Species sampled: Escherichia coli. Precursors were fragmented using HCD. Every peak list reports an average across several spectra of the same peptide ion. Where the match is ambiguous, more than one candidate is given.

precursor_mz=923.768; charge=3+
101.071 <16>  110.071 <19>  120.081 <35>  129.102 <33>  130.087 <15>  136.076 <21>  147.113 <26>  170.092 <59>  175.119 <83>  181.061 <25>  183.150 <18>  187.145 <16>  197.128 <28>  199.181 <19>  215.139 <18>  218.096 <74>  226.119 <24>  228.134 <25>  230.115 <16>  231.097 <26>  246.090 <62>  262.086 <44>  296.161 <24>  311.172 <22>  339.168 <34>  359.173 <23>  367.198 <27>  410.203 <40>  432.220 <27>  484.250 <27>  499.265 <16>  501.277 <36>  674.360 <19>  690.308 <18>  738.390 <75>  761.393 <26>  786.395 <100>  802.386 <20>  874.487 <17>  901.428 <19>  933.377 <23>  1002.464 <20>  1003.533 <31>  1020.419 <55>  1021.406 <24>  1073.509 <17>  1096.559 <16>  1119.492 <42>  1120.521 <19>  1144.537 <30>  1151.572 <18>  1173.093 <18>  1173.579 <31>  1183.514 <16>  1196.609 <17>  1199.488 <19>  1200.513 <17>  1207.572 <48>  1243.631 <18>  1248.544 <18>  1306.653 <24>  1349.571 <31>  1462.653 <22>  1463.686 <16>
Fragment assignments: y1 at 175.12; y3 at 432.22; y5 at 690.31; y8 at 1021.41; b3 at 296.16; b4 at 367.20; b7 at 674.36; b8 at 761.39; b9 at 874.49; b10 at 1003.53; b12 at 1207.57; b13 at 1306.65; a2 at 197.13; Imm-Q at 101.07; Imm-H at 110.07
Likeliest peptide: Q(pyro)LAAVAHSLEM(ox)GVLTEVSN(deam)EEEQER
Confidence: almost certain, 99%
Also possible: none in contention
Modifications: cyclisation to pyroglutamate on Q1, oxidation on M11 and deamidation on N19
Monoisotopic mass: 2768.2811 Da
Bond coverage: 12 of 24
Protein match: Tryptophan biosynthesis protein TrpCF (trpC, P00909)
Location: 149-173
Taxon: Escherichia coli